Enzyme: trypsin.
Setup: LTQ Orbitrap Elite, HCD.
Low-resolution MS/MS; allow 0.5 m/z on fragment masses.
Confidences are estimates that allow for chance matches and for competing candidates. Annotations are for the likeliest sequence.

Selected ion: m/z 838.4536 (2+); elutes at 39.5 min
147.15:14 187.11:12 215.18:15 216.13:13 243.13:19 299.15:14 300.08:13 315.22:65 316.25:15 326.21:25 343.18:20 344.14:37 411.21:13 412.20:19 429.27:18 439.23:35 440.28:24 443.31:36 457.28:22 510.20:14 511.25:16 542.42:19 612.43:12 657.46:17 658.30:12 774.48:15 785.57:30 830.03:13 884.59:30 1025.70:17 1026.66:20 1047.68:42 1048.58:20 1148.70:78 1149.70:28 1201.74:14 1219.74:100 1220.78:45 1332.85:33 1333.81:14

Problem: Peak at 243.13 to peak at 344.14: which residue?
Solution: Between the peaks lies a gap of 101.01, matching threonine (T), for which the residue mass is 101.05.

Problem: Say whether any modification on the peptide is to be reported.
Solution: No reportable modification.

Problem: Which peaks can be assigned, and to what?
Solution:
  147.15 y1 +K
  315.22 y3 +PA
  443.31 y4 +K
  542.42 y5 +V
  657.46 y6 +D
  785.57 y7 +Q
  884.59 y8 +V
  1047.68 y9 +Y
  1148.70 y10 +T
  1219.74 y11 +A
  1332.85 y12 +L
  243.13 b3 +AGN
  344.14 b4 +T
  457.28 b5 +L
  1201.74 y11-H2O
  326.21 b4-H2O
  439.23 b5-H2O
  510.20 b6-H2O
  511.25 b6-NH3
  612.43 b7-NH3
  215.18 a3
  429.27 a5
  774.48 b8-H2O or y14^2+
  1048.58 y9 M+1
  1149.70 y10 M+1
  1220.78 y11 M+1
  1333.81 y12 M+1

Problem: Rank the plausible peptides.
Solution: AGNTLATYVQDVKPAK
Estimated confidence: 99%

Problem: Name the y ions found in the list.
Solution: y1, y3, y4, y5, y6, y7, y8, y9, y10, y11 and y12.